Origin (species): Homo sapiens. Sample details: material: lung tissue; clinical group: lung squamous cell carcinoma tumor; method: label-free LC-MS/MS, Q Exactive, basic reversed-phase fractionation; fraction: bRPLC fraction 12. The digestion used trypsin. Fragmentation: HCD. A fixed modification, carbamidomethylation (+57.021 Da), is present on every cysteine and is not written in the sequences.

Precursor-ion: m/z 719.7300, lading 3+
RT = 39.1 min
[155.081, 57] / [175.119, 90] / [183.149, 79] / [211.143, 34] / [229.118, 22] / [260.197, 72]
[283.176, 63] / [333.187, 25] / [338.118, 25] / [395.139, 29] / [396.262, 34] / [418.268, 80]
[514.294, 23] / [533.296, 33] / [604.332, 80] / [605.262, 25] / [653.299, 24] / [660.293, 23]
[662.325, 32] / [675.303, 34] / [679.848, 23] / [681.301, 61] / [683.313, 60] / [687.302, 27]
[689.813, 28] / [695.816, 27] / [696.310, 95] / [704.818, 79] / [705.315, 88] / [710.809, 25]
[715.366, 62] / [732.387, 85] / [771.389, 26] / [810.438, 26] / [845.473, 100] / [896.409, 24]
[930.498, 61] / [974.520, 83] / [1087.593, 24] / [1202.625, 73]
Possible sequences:
- (carb)-KKLEGDLKDLELQADSAIK (99%)
Monoisotopic mass: 2156.1689 Da | Precursor mass error: -0.3 ppm | Protein: Myosin-11 (MYH11, P35749) | Stretches of unproven order: K1-K8, S16-A17, I18-K19
Peak assignments:
[155.081, 57] (?) / [175.119, 90] (?) / [183.149, 79] (?) / [211.143, 34] (?) / [229.118, 22] (internal-DL) / [260.197, 72] (y2)
[283.176, 63] (b2-NH3) / [333.187, 25] (?) / [338.118, 25] (?) / [395.139, 29] (?) / [396.262, 34] (b3-NH3) / [418.268, 80] (y4)
[514.294, 23] (?) / [533.296, 33] (y5) / [604.332, 80] (y6) / [605.262, 25] (?) / [653.299, 24] (?) / [660.293, 23] (?)
[662.325, 32] (?) / [675.303, 34] (?) / [679.848, 23] (?) / [681.301, 61] (?) / [683.313, 60] (?) / [687.302, 27] (?)
[689.813, 28] (?) / [695.816, 27] (?) / [696.310, 95] (?) / [704.818, 79] (?) / [705.315, 88] (?) / [710.809, 25] (?)
[715.366, 62] (y7-NH3) / [732.387, 85] (y7) / [771.389, 26] (?) / [810.438, 26] (b7-NH3) / [845.473, 100] (y8) / [896.409, 24] (?)
[930.498, 61] (?) / [974.520, 83] (y9) / [1087.593, 24] (y10) / [1202.625, 73] (y11)